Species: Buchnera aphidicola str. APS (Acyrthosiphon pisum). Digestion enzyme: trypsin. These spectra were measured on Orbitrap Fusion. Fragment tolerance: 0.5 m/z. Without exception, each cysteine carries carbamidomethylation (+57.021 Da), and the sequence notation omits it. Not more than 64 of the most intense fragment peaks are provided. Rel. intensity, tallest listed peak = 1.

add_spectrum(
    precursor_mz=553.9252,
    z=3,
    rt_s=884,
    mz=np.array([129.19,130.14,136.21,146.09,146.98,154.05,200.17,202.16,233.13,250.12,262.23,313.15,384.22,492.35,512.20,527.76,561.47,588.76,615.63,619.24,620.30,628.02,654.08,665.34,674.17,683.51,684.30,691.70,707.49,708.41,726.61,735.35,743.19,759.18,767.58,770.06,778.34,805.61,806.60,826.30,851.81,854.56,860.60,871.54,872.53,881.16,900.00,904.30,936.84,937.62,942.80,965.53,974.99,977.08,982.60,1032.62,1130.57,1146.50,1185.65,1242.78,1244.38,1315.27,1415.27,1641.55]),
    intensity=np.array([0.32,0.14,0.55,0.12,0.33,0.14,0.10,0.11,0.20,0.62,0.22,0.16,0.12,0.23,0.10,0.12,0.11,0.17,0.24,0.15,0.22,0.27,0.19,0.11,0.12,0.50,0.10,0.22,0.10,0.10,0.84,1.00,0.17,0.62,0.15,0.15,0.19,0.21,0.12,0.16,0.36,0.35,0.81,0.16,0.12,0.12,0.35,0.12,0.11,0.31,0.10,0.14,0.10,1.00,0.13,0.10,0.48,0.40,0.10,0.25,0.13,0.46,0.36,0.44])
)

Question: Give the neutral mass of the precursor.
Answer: It comes to 1658.754 Da, via (m/z − 1.00728) × 3.

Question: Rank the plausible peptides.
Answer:
  NYQSNAQSFKTEDK: high

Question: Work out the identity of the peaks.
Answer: 129.19 -> y1-H2O | 136.21 -> immonium Y | 146.98 -> y1 | 250.12 -> a2 | 262.23 -> y2 | 384.22 -> y6^2+ or y10-H2O^3+ | 492.35 -> y4 | 527.76 -> y9^2+ | 620.30 -> y5 | 628.02 -> y11^2+ | 691.70 -> y12^2+ or b12-NH3^2+ | 767.58 -> y6 | 854.56 -> y7 | 965.53 -> y8-NH3 | 982.60 -> y8

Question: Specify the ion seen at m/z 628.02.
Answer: m/z: 628.02 | Ion: y11^2+ | Description: the last 11 residues (SNAQSFKTEDK), charge 2+

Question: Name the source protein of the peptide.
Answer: Flagellar hook protein FlgE (flgE, P57422), residues 383 to 396.